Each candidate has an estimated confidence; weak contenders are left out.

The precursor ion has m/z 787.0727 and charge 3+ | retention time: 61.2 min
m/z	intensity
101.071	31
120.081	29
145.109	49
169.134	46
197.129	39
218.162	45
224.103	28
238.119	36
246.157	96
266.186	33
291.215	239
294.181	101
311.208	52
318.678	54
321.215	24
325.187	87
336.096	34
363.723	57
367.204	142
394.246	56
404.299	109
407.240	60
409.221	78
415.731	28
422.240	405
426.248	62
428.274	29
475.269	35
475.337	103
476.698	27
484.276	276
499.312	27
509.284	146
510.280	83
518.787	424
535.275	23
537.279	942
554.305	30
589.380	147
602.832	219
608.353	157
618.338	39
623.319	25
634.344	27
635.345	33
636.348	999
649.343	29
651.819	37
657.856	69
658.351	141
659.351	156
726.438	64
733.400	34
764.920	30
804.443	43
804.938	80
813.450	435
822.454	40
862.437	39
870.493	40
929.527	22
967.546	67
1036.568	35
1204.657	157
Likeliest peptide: [+144.1021]-TYQVPPVQPAS[+79.9663]PGSHNALK[+144.1021] (prob. 99%)
Elemental formula: C97[13C]6H164N27[15N]2O32P
Precursor mass error: -0.6 ppm
Backbone bonds with an ion: 15 of 18
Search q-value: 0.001
Protein match: WD repeat-containing protein 7 (WDR7, Q9Y4E6)
Location: 1446-1464
Organism: Homo sapiens
Neutral mass: 2358.196 Da
Order not fixed by the main ion series: P6-V7, P9-S11
Peaks accounted for: b4 636.348 | b3 537.279 | y9-H3PO4++ 518.787 | int. QVPP 422.240 | y8++ 484.276 | y1 291.215 | y11-H3PO4++ 602.832 | a4 608.353 | y11-H3PO4 1204.657 | y4 589.380 | a3 509.284 | y2 404.299 | y3 475.337 | int. VPP 294.181 | b1 246.157 | int. QVP 325.187 | a3 isotope 510.280 | b2 409.221 | y8 967.546 | y5 726.438 | y6++ 407.240 | y5++ 363.723 | cleaved tag 145.109 | int. VP-CO 169.134 | a1 218.162 | y7 870.493 | b4-H2O 618.338 | int. VP 197.129 | y15++ 862.437 | y11++ 651.819 | y8-H2O++ 475.269 | y9-H3PO4 1036.568 | b5 733.400 | int. PAS[+79.9663] 336.096 | immonium Q 101.071 | y14-H3PO4++ 764.920 | y10-H3PO4++ 554.305 | b7 929.527

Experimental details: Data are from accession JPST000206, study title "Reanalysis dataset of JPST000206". This one is from Homo sapiens. Sample conditions: strain: HCT116; material: cells; extract: IMAC phosphopeptide enrichment; itraq mix: metastatic clone (116, 117) and non-metastatic parent clone (114, 115). Proteolytic enzyme: trypsin. MS instrument: LTQ Orbitrap Velos.